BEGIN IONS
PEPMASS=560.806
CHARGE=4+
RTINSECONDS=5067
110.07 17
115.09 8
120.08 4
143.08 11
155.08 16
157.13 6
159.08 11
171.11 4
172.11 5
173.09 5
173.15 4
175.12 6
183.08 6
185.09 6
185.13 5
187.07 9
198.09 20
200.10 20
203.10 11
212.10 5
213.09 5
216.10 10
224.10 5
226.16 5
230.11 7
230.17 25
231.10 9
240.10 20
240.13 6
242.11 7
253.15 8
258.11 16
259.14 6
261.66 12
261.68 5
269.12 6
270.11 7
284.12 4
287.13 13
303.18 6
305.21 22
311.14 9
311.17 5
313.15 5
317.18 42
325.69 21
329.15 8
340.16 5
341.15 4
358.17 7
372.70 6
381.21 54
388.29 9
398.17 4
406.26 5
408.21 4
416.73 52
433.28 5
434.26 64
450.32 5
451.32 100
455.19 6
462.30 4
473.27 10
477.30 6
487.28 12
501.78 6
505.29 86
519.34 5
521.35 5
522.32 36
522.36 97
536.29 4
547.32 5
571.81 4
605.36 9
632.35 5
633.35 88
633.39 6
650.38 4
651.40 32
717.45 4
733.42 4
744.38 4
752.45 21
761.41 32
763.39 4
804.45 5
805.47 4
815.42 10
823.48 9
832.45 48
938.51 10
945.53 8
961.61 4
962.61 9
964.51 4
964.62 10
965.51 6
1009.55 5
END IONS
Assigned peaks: 115.09 = internal AA-CO, 143.08 = internal AA, 155.08 = internal AT-H2O, 157.13 = internal AL-CO, 159.08 = internal SA, 171.11 = internal LG, 172.11 = internal AQ-CO, 173.09 = internal AT, 185.13 = internal AL, 187.07 = internal AD, 198.09 = internal GSA-H2O, 200.10 = internal AQ, 203.10 = internal TE-CO, 212.10 = internal SAA-H2O, 213.09 = internal TE-H2O, 216.10 = internal GSA, 226.16 = y1++, 230.11 = internal SAA, 231.10 = internal TE, 258.11 = internal AAD, 261.68 = y2++, 287.13 = internal GSAA, 305.21 = intact tag, 329.15 = internal AAAD, 406.26 = a1+, 434.26 = b1+, 451.32 = y1+, 477.30 = a2+, 487.28 = b2-H2O+, 505.29 = b2+, 522.36 = y2+, 605.36 = a3+, 633.35 = b3+, 633.39 = y3-H2O+, 651.40 = y3+, 733.42 = a4+, 744.38 = b4-NH3+, 752.45 = y4+, 761.41 = b4+, 804.45 = a5+, 805.47 = y5-H2O+, 815.42 = b5-NH3+, 823.48 = y5+, 832.45 = b5+, 938.51 = y6+, 945.53 = b6+, 1009.55 = y7+
Peptide call: [TMTpro]-EAQQALGSAAADATEAK[TMTpro]
Confidence in the match: very strong
Theoretical neutral mass: 2239.1941 Da; Share of listed intensity explained: 63%; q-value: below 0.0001; From protein: Laminin subunit gamma-1 (LAMC1, P11047); Residues: 1407-1423; Taxon: Homo sapiens; Observed mass: 2239.195 Da; Order not fixed by the main ion series: G7-A10

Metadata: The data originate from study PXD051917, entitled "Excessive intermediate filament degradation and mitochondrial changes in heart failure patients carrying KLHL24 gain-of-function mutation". Species sampled: Homo sapiens. Digestion protease: trypsin. Instrument: Orbitrap Exploris 480; fragmentation: HCD.